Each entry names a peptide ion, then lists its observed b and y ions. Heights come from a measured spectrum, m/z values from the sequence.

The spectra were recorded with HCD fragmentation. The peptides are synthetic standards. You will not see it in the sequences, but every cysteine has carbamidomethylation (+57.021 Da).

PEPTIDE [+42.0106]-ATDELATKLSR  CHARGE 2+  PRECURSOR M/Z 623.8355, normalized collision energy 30
675.41	100 y6,
567.31	64 y10^2,
604.38	57 y5,
459.17	53 b4,
788.50	53 y7,
330.13	30 b3,
459.27	28 y8^2,
1032.57	25 y9,
917.54	24 y8,
503.33	23 y4,
516.79	22 y9^2,
375.24	20 y3,
572.26	19 b5,
262.15	18 y2,
394.75	17 y7^2,
215.10	12 b2,
175.12	9 y1,
643.29	9 b6,
1133.62	6 y10,
338.21	4 y6^2,
985.52	3 b9,
744.34	2 b7,
1072.55	1 b10

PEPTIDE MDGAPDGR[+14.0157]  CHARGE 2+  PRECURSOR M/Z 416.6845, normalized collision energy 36
246.16	100 y2,
586.29	45 y6,
458.24	42 y4,
304.10	40 b3,
247.07	29 b2,
701.32	24 y7,
189.13	14 y1,
229.62	10 y4^2,
361.18	8 y3,
529.27	4 y5

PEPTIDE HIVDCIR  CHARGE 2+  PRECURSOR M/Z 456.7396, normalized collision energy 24
662.33	100 y5,
775.41	55 y6,
251.15	49 b2,
288.20	26 y2,
448.23	19 y3,
563.26	11 y4,
465.25	9 b4,
175.12	8 y1,
625.28	7 b5,
350.22	2 b3,
738.36	2 b6

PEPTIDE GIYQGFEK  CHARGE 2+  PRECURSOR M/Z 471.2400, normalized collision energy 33
771.37	100 y6,
480.25	80 y4,
608.30	28 y5,
147.11	26 y1,
171.11	18 b2,
276.16	18 y2,
423.22	12 y3,
386.19	6 y6^2,
334.18	1 b3

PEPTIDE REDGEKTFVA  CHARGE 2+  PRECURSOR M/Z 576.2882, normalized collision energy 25
531.76	100 b9^2,
482.23	41 b8^2,
715.34	24 b6,
587.24	22 b5,
816.38	11 b7,
189.12	10 y2,
963.45	10 b8,
401.18	9 b3,
408.70	6 b7^2,
751.40	5 y7,
336.19	4 y3,
286.15	2 b2,
437.24	2 y4,
565.33	2 y5

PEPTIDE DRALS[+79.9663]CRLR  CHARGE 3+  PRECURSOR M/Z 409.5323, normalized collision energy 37
175.12	100 y1,
288.20	62 y2,
456.26	51 b4,
343.17	45 b3,
272.14	37 b2,
302.67	18 y4^2,
556.28	8 y8^2,
222.66	7 y3^2,
604.33	6 y4

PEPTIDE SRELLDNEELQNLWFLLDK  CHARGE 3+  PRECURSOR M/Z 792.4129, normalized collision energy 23
821.46	100 y6,
1048.58	73 y8,
777.89	71 b13^2,
1086.51	60 b9,
635.38	57 y5,
262.14	55 y2,
1176.64	43 y9,
375.22	41 y3,
721.35	41 b12^2,
543.76	40 b9^2,
600.30	34 b10^2,
488.31	32 y4,
944.47	31 b15^2,
934.54	29 y7,
664.33	27 b11^2,
1199.59	25 b10,
1289.73	24 y10,
599.35	23 b5,
870.93	23 b14^2,
147.11	21 y1,
588.82	21 y9^2,
1001.01	21 b16^2,
714.38	17 b6,
945.49	17 y15^2,
957.46	17 b8,
479.24	16 b8^2,
1057.55	9 b17^2,
828.42	8 b7,
645.37	7 y10^2,
1002.03	7 y16^2,
486.27	5 b4

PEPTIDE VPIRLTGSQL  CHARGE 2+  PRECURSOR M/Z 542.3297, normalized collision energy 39
984.58	100 y9,
197.13	81 b2,
824.50	81 b8,
132.10	75 y1,
887.53	53 y8,
466.31	43 b4,
737.47	42 b7,
952.56	35 b9,
774.45	30 y7,
680.45	24 b6,
260.16	13 y2,
579.40	12 b5,
310.21	4 b3,
412.75	3 b8^2,
492.80	3 y9^2,
347.19	2 y3,
369.24	2 b7^2,
618.35	2 y6

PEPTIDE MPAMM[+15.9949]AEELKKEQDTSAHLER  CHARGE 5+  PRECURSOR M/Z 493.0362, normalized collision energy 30
657.33	100 y11^2,
407.21	84 y7^2,
417.25	80 y3,
481.25	68 y12^3,
628.65	68 y16^3,
175.12	62 y1,
712.37	62 y6,
721.37	62 y12^2,
554.30	58 y4,
277.66	54 y4^2,
625.34	48 y5,
677.67	48 y17^3,
304.16	42 y2,
300.14	40 b3,
604.97	40 y15^3,
518.95	36 y13^3,
593.28	34 y10^2,
745.02	34 y19^3,
561.96	32 y14^3,
813.42	22 y7,
777.92	20 y13^2,
313.17	16 y5^2,
464.73	16 y8^2,
928.45	14 y8,
942.48	14 y16^2,
528.76	12 y9^2

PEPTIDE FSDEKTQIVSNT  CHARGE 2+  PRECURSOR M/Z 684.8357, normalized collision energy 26
1048.53	100 b9,
949.46	86 b8,
321.14	37 y3,
836.38	31 b7,
1135.56	27 b10,
234.11	21 y2,
475.23	18 b8^2,
420.21	16 y4,
235.11	14 b2,
524.77	14 b9^2,
1134.56	14 y10,
607.27	12 b5,
708.32	11 b6,
479.18	9 b4,
568.29	9 b10^2,
418.69	7 b7^2,
1221.60	7 y11,
120.07	6 y1,
890.49	6 y8,
350.13	5 b3

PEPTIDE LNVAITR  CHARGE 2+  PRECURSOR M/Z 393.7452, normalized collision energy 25
559.36	100 y5,
460.29	96 y4,
228.13	86 b2,
389.25	57 y3,
673.40	54 y6,
276.17	14 y2,
327.20	12 b3,
175.12	6 y1,
280.18	2 y5^2,
398.24	2 b4

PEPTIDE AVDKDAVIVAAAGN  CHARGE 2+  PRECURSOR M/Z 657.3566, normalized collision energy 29
456.26	100 b9^2,
491.78	99 b10^2,
812.45	69 b8,
190.08	50 y2,
133.06	40 y1,
911.52	38 b9,
699.37	31 b7,
261.12	29 y3,
403.19	24 y5,
982.56	22 b10,
406.73	19 b8^2,
527.30	17 b11^2,
332.16	16 y4,
1053.59	14 b11,
171.11	13 b2,
600.30	12 b6,
502.26	10 y6,
529.26	8 b5